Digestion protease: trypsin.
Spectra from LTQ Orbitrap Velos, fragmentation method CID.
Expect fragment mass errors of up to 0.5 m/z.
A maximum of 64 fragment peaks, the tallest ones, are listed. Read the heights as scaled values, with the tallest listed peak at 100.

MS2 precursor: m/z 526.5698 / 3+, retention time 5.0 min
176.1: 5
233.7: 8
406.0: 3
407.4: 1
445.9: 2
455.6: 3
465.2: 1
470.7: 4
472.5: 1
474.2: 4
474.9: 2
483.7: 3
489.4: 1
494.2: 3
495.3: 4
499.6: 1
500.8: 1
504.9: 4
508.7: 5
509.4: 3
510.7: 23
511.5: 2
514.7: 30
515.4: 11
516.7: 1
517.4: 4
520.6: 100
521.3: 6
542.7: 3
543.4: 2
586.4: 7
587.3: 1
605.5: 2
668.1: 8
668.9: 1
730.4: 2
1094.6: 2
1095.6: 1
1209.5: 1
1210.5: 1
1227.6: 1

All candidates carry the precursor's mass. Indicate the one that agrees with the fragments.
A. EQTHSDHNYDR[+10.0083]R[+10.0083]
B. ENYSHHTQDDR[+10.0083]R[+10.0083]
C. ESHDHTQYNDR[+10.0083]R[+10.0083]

B.

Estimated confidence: very strong, 99%
Peak assignments: [(520.6, "prec-H2O+++"), (233.7, "y(3)++"), (668.1, "y(10)++"), (586.4, "y(9)++"), (176.1, "y(2)++"), (474.2, "y(7)++"), (483.7, "y(11)+++"), (542.7, "y(8)++"), (494.2, "b(4)+"), (406.0, "y(6)++"), (445.9, "y(10)+++")]